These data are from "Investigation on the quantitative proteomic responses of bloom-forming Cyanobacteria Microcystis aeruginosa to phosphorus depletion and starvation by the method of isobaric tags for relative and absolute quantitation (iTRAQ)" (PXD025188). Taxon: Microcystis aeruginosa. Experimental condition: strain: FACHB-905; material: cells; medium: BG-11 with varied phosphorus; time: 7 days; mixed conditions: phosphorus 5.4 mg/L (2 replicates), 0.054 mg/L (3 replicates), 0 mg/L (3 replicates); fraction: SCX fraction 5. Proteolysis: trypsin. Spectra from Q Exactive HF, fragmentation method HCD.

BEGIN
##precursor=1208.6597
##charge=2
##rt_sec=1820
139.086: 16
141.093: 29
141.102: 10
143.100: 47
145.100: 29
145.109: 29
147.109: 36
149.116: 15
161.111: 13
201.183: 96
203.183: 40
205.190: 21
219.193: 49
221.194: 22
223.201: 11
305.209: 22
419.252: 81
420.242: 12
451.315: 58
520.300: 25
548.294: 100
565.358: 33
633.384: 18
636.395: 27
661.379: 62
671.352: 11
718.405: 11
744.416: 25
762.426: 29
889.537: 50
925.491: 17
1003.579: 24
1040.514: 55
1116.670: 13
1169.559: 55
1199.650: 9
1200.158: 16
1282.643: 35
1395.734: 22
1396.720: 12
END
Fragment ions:
mz,ion
451.32,y1
565.36,y2
636.40,y3
419.25,b1
548.29,b2
661.38,b3
762.43,b4
925.49,b5
1040.51,b6
1169.56,b7
1282.64,b8
1395.73,b9
889.54,y6-H2O
1003.58,y7-H2O
1116.67,y8-H2O
744.42,b4-H2O
520.30,a2
633.38,a3
1199.65,precursor-H2O^2
1200.16,precursor-NH3^2
305.21,whole tag
Assignment: [iTRAQ8plex]-NELTYDEILNTGLANK[iTRAQ8plex]
Estimated probability: 99%
Mods: an iTRAQ 8-plex tag on the N-terminus and an iTRAQ 8-plex tag on K16
Backbone bonds with an ion: 12 of 15
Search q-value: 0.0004
Protein match: Photosystem II extrinsic protein O (psbO, B0JTE4)
Location: 32-47
Species: Microcystis aeruginosa
Precursor neutral mass: 2415.305 Da
Residues the ladder does not order: N10-L13